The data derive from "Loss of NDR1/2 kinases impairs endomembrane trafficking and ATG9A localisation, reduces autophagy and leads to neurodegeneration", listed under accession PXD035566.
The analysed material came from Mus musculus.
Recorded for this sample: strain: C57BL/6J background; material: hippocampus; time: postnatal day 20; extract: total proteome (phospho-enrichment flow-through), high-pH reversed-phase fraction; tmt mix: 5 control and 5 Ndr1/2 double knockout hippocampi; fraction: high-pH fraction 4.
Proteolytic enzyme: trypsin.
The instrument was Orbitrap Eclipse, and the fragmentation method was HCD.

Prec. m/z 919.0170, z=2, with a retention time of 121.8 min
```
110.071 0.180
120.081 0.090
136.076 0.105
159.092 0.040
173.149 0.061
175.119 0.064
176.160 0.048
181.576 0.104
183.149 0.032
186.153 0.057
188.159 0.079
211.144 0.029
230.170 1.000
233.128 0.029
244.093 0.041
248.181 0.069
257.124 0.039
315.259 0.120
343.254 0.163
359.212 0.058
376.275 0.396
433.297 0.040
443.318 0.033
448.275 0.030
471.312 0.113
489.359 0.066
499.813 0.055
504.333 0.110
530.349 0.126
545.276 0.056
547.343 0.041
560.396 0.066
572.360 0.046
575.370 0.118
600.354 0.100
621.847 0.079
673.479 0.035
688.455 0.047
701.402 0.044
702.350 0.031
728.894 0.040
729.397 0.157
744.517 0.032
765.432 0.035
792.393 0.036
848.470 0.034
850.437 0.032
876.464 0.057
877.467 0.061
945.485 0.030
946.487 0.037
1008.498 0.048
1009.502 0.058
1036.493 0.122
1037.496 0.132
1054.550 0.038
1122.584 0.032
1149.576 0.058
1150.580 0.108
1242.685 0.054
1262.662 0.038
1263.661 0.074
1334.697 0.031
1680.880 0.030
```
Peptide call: [TMT6plex]-LQEEFC[Carbamidomethyl]LIAQK[TMT6plex]
Assignment confidence: 0.99
Error: -1.4 ppm
Bonds covered: 10 of 10
Interpreted peaks: 376.275 y1 | 504.333 y2 | 575.370 y3 | 688.455 y4 | 343.254 b1 | 471.312 b2 | 600.354 b3 | 729.397 b4 | 876.464 b5 | 1036.493 b6 | 1149.576 b7 | 1262.662 b8 | 315.259 a1 | 443.318 a2 | 572.360 a3 | 701.402 a4 | 848.470 a5 | 1008.498 a6 | 120.081 F immonium | 230.170 tag ion | 877.467 b5 M+1 | 1009.502 a6 M+1 | 1037.496 b6 M+1